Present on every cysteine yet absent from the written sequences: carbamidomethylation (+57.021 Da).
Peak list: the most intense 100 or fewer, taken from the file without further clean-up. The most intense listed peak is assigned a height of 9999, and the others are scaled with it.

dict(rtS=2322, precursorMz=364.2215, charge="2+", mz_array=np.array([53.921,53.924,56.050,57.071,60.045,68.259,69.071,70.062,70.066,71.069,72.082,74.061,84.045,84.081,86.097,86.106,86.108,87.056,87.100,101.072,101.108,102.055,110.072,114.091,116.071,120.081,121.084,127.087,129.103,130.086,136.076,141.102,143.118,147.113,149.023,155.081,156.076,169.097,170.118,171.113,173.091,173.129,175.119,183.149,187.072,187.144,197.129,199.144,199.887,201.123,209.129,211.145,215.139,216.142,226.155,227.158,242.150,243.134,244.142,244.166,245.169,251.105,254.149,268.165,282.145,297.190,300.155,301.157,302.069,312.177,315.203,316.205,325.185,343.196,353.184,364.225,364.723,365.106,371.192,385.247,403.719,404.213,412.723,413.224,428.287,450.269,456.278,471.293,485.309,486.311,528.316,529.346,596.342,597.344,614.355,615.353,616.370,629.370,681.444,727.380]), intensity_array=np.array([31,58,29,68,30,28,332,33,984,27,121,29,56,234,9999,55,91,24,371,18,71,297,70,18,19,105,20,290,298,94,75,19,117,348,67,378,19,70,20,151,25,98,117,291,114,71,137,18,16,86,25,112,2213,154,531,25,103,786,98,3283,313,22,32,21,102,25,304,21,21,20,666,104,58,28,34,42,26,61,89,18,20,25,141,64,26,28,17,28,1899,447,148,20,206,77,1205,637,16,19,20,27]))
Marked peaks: 70.066 -> imm P, 71.069 -> imm P isotope, 84.045 -> imm E-H2O, 84.081 -> imm K-NH3, 86.097 -> imm L/I, 101.108 -> imm K, 102.055 -> imm E, 129.103 -> y1-H2O+, 130.086 -> y1-NH3+, 141.102 -> internal AP-CO, 143.118 -> internal GL-CO, 147.113 -> y1+, 169.097 -> internal AP, 171.113 -> internal GL, 187.072 -> internal EG, 215.139 -> a2+, 216.142 -> a2+ isotope, 226.155 -> y2-H2O+, 227.158 -> y2-H2O+ isotope, 242.150 -> internal GLA, 243.134 -> b2+, 244.166 -> y2+, 245.169 -> y2+ isotope, 282.145 -> b3-H2O+, 297.190 -> y3-H2O+, 300.155 -> b3+, 301.157 -> b3+ isotope, 315.203 -> y3+, 316.205 -> y3+ isotope, 371.192 -> internal EGLA, 428.287 -> y4+, 485.309 -> y5+, 486.311 -> y5+ isotope, 596.342 -> y6-H2O+, 597.344 -> y6-H2O+ isotope, 614.355 -> y6+, 615.353 -> y6+ isotope
Leading candidate: IEGLAPK - almost certain
Modified residues: none
Formula: C33H58N8O10
Precursor error: +1.2 ppm
Explained intensity: 85%
Backbone bonds with an ion: 6 of 6
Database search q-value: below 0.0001
Measured neutral mass: 726.428 Da

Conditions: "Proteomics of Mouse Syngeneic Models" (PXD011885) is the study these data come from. This one is from Mus musculus. Experimental condition: strain: MC38; tumor type: colorectal cancer; extract: membrane-enriched fraction. Proteolytic enzyme: trypsin. Instrument: Q Exactive; fragmentation: HCD.